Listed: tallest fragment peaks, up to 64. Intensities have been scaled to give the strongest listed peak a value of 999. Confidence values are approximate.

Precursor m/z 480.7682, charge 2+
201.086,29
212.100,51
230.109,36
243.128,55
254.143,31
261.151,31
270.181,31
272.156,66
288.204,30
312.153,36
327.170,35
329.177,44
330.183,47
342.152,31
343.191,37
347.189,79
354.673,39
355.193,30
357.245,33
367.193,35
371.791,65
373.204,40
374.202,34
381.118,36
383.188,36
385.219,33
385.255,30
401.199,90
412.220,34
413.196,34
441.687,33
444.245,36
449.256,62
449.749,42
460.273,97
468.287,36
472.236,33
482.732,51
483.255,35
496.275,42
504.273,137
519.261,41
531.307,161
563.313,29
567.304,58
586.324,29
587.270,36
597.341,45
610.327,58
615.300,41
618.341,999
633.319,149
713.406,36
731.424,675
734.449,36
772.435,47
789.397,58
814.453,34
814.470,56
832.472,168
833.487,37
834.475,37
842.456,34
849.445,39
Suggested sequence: (+57.02)-ATISALEAK
Est. probability: 85%
Molecular formula: C41H73N11O15
Share of listed intensity explained: 57%
Backbone bonds with an ion: 6 of 8
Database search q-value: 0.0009
Source protein: Myosin-10 (MYH10, P35580)
Location: 1814-1822
Order not shown by the fragments: E7-K9
Interpreted peaks:
mz,ion
201.086,int. EA
212.100,b2-H2O
230.109,b2
272.156,int. ISA
329.177,y3-H2O
343.191,b3
347.189,y3
373.204,int. TISA
401.199,int. SALE
412.220,b4-H2O
460.273,y4
483.255,b5-H2O
531.307,y5
618.341,y6
713.406,y7-H2O
731.424,y7
814.453,y8-H2O
832.472,y8

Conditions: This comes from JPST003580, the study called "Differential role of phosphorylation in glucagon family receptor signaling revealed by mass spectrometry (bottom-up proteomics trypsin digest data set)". Sample organism: Homo sapiens. Recorded for this sample: strain: FreeStyle 293-F; material: cells; treatment: vehicle (DMSO); time: 10 min. Protein cleavage by trypsin.